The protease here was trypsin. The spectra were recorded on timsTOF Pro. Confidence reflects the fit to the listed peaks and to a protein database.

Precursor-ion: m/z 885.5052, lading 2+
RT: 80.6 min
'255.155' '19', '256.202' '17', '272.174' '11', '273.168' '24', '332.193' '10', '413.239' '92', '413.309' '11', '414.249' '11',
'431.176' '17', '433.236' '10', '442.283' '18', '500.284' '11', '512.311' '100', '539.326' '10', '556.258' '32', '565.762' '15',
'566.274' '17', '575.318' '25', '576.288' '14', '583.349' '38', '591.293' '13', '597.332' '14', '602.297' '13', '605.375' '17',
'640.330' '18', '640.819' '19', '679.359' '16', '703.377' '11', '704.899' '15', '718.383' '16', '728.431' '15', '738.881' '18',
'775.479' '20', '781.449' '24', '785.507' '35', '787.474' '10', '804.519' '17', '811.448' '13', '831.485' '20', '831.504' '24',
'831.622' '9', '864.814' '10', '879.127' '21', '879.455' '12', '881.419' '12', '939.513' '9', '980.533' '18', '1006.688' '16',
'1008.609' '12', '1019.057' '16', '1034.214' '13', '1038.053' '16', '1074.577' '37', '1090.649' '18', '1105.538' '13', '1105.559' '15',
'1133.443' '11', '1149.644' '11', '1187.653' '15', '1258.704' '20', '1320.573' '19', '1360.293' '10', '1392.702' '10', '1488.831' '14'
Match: (cam)-IIEVAINELTAITGQK
ID confidence: low, 40%
Not ruled out: something else [low, 60%]
Precursor neutral mass: 1768.996 Da
What each peak is:
512.31  b4+
413.24  b3+
583.35  b5+
1074.58  y10+
1258.70  y12+
831.49  y8+
256.20  a2+
1187.65  y11+
332.19  y3+
433.24  y4+
939.51  b8+